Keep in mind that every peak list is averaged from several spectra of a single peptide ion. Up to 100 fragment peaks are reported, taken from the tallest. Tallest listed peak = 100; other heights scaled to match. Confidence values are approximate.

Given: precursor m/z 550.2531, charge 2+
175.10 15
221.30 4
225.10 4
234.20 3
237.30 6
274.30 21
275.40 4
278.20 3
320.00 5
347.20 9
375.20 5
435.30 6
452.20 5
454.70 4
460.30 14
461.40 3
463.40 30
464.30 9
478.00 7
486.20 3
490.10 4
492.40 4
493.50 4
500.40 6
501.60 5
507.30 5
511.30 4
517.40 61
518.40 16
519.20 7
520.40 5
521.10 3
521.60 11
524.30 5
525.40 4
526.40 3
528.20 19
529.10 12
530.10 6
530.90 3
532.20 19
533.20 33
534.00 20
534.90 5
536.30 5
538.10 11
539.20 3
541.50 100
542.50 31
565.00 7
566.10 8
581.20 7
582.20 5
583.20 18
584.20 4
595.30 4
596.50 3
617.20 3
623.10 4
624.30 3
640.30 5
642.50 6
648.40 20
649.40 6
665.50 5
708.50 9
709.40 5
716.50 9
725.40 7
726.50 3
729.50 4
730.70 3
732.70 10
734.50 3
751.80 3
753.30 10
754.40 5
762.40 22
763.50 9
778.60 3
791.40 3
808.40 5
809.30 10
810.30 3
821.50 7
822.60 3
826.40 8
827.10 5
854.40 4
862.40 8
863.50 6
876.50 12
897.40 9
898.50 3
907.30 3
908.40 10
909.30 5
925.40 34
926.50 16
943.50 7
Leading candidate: SSYNMGWVR
Confidence: 99%
Could also be: none found
Modified residues: none
Chemical formula: C48H70N14O14S
Calculated monoisotopic mass: 1098.4917 Da
Bonds covered: 6 of 8
Order taken from the database: V8-R9
Matched peaks: 274.30 -> y2, 460.30 -> y3, 517.40 -> y4, 648.40 -> y5, 762.40 -> y6, 463.40 -> y7^2, 452.20 -> b4, 583.20 -> b5, 640.30 -> b6, 826.40 -> b7, 808.40 -> b7-H2O, 809.30 -> b7-NH3, 897.40 -> a8, 175.10 -> b2 or y1, 908.40 -> b8-NH3 or y7-NH3, 925.40 -> y7 or b8, 541.50 -> precursor-H2O^2, 461.40 -> y3 13C, 518.40 -> y4 13C, 584.20 -> b5 13C, 649.40 -> y5 13C, 763.50 -> y6 13C, 810.30 -> b7-NH3 13C

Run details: The sample derives from Gallus gallus. Acquired with CID fragmentation. Low-resolution MS/MS; allow 0.5 m/z on fragment masses.